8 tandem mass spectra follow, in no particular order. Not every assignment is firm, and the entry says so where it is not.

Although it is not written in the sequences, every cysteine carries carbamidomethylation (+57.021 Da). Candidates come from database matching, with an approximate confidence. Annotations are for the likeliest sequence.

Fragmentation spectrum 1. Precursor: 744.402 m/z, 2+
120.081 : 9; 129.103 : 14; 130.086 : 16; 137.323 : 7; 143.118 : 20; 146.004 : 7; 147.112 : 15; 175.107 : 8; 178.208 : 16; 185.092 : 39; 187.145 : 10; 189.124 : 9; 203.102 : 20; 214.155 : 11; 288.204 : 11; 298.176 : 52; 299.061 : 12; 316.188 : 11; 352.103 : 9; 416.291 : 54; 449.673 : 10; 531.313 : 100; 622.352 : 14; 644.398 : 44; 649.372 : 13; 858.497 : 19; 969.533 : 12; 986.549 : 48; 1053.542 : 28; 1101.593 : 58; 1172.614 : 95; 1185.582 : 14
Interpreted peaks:
y1-H2O	129.103
y1-NH3	130.086
y1	147.112
a2	175.107
b2-H2O	185.092
b2	203.102
b3-H2O	298.176
b3	316.188
y4	416.291
y5	531.313
y6	644.398
y8	858.497
y9-NH3	969.533
y9	986.549
y10	1101.593
y11	1172.614
Top candidate: TTLADQDVIN(deam)GVIK, probability 0.98
Chemical formula: C64H110N16O24
Taxon: Trichoplusia ni

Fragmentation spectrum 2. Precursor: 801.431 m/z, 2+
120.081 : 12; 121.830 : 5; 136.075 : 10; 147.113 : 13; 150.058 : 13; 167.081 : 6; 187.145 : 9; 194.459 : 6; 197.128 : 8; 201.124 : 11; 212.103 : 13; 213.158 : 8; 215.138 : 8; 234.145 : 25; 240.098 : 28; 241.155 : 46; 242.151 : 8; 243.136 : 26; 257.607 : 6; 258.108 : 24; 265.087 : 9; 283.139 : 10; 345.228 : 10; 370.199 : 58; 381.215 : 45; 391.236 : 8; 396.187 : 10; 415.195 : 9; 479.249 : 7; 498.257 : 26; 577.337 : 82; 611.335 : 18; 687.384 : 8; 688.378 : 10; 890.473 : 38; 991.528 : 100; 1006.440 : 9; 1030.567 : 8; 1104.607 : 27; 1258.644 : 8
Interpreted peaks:
immonium F	120.081
y1	147.113
LT-CO internal	187.145
PV internal	197.128
a2	213.158
LT internal	215.138
y2	234.145
EQ-H2O internal	240.098
b2	241.155
QL internal	242.151
LE internal	243.136
EQ internal	258.108
b3	370.199
y3	381.215
TGQQ internal	415.195
b4	498.257
y5	577.337
b5	611.335
y6-H2O	687.384
y8	890.473
y9	991.528
y10	1104.607
Top candidate: (fo)-VLEQLTGQQPVFSK, probability 0.90
Chemical formula: C72H116N18O23

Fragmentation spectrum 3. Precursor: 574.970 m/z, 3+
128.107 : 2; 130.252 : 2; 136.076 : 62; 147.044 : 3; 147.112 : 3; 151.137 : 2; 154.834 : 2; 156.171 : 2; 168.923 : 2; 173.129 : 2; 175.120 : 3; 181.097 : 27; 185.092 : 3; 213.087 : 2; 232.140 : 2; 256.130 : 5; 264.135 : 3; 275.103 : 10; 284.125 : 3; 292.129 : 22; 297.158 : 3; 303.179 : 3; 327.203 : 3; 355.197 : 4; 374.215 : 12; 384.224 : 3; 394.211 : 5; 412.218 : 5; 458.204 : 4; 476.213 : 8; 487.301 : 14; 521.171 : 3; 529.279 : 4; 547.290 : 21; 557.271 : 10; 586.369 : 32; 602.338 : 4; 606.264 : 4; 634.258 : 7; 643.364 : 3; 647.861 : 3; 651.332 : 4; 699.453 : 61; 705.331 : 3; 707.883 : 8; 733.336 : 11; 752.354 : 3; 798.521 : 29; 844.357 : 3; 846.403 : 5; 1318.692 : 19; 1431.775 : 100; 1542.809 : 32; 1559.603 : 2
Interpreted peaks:
immonium Y	136.076
y1	175.120
y2	232.140
a2	264.135
b2-NH3	275.103
b2	292.129
y3	303.179
y4	374.215
y5	487.301
y6	586.369
y12++	602.338
y13-NH3++	651.332
y7	699.453
y14-NH3++	707.883
y8	798.521
y13	1318.692
y14	1431.775
y15-NH3	1542.809
Top candidate: YQLDN(-nh3)GNHVIVLAAGR, probability 0.35; else YQLDNGN(-nh3)HVIVLAAGR, probability 0.35

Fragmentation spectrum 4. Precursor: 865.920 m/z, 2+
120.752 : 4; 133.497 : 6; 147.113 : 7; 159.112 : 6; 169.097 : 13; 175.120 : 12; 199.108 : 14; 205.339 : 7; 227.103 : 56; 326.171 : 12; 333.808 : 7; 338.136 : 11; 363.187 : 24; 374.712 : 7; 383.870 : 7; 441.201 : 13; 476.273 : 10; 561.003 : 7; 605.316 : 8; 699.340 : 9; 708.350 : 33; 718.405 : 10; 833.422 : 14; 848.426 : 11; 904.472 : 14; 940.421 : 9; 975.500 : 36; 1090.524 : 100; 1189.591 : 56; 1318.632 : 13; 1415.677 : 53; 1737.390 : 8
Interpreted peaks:
y1	147.113
a2	159.112
b2-H2O	169.097
EP-CO internal	199.108
EP internal	227.103
PEV internal	326.171
y3	363.187
PEVD internal	441.201
y4	476.273
y5	605.316
y13-H2O++	699.340
y13++	708.350
y6	718.405
y7	833.422
y8	904.472
y9	975.500
y10	1090.524
y11	1189.591
y12	1318.632
y13	1415.677
Top candidate: VSEPEVDAADLELSEK, probability 0.99
Chemical formula: C73H119N17O31
Taxon: Trichoplusia ni
Cleavage: one end was not made by the enzyme

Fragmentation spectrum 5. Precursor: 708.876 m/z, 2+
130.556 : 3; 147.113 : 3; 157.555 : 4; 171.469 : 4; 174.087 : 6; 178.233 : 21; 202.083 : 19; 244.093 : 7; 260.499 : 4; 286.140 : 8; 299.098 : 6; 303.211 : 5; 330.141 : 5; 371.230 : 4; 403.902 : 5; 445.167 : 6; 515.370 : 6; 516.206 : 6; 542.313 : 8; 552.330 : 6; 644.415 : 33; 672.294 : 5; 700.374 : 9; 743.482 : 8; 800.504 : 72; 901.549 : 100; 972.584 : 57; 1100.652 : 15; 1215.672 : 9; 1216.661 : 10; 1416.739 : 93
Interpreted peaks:
y1	147.113
a2	174.087
b2	202.083
DQ internal	244.093
GVE internal	286.140
b3-H2O	299.098
y2	303.211
b4	445.167
y4	515.370
b5	516.206
y10-NH3++	542.313
y5	644.415
p-NH3++	700.374
y6	743.482
y7	800.504
y8	901.549
y9	972.584
y10	1100.652
y11	1215.672
p	1416.739
Top candidate: NSDQATGVEIVRK, probability 0.99
Chemical formula: C58H101N19O22
Cleavage: one end was not made by the enzyme

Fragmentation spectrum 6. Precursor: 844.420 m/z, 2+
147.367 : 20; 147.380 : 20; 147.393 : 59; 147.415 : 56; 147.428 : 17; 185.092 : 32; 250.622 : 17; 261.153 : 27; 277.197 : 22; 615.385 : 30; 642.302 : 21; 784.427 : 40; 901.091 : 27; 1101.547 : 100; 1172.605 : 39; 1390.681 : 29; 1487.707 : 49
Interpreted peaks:
SP internal	185.092
y2	261.153
y5	615.385
y9	1101.547
y10	1172.605
y12	1390.681
y13	1487.707
Top candidate: ISPSMAN(deam)DQQLLQNK, probability 0.60; else ISPSMANDQQ(deam)LLQNK, probability 0.15; else ISPSMANDQ(deam)QLLQNK, probability 0.10
Taxon: Trichoplusia ni

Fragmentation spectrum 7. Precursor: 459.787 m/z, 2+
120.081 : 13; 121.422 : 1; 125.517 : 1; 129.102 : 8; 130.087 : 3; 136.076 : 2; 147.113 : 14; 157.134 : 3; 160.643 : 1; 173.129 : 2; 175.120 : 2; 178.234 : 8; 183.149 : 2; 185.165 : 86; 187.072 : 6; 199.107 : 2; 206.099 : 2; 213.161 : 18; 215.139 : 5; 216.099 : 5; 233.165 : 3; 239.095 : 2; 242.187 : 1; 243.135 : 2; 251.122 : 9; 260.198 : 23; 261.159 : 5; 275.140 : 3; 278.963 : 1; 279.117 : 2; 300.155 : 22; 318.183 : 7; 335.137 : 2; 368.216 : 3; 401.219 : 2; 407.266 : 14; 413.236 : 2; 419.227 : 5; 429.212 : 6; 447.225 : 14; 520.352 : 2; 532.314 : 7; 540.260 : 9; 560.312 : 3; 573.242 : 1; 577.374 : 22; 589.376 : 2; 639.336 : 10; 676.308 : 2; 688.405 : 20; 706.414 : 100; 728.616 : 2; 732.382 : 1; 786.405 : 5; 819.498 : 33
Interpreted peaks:
immonium F	120.081
y1-H2O	129.102
y1-NH3	130.087
y1	147.113
a2	185.165
EG internal	187.072
b2	213.161
IE-CO internal	215.139
LF-CO internal	233.165
y2-H2O	242.187
IE internal	243.135
y2	260.198
LF internal	261.159
IEG internal	300.155
GLF internal	318.183
y3	407.266
EGLF internal	447.225
y4	520.352
y5	577.374
y6-H2O	688.405
y6	706.414
y7	819.498
Top candidate: VIEGLFLK, probability 0.99
Chemical formula: C45H75N9O11
Taxon: Trichoplusia ni

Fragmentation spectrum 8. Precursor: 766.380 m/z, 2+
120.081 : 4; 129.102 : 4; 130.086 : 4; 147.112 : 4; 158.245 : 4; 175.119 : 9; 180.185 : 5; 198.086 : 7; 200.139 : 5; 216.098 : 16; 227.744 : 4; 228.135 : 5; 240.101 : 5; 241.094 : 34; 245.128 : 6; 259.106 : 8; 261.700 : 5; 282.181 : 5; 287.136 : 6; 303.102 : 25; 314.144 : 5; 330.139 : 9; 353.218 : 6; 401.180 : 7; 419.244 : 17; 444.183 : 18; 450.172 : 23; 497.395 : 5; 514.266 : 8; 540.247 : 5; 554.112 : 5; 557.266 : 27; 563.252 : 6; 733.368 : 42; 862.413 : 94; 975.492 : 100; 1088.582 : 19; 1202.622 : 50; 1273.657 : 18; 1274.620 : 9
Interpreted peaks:
y1	175.119
NL-CO internal	200.139
NL internal	228.135
b2-H2O	241.094
b2	259.106
QAN internal	314.144
b3	330.139
y3	419.244
b4	444.183
b5-NH3	540.247
b5	557.266
y6	733.368
y7	862.413
y8	975.492
y9	1088.582
y10	1202.622
y11	1273.657
Top candidate: (carb)-SQANLLEAQDMIR, probability 0.85
Chemical formula: C62H106N20O23S

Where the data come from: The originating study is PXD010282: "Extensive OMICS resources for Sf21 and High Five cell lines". The study covers Spodoptera frugiperda and Trichoplusia ni. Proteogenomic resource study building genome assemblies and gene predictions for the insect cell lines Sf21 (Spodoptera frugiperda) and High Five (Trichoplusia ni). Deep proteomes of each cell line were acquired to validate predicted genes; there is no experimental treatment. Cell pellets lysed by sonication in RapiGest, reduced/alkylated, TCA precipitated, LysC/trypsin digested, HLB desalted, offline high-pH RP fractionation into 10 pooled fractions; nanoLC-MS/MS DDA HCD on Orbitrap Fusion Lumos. The proteins were cleaved with trypsin. Note that fragments of known charge are reported as if singly charged.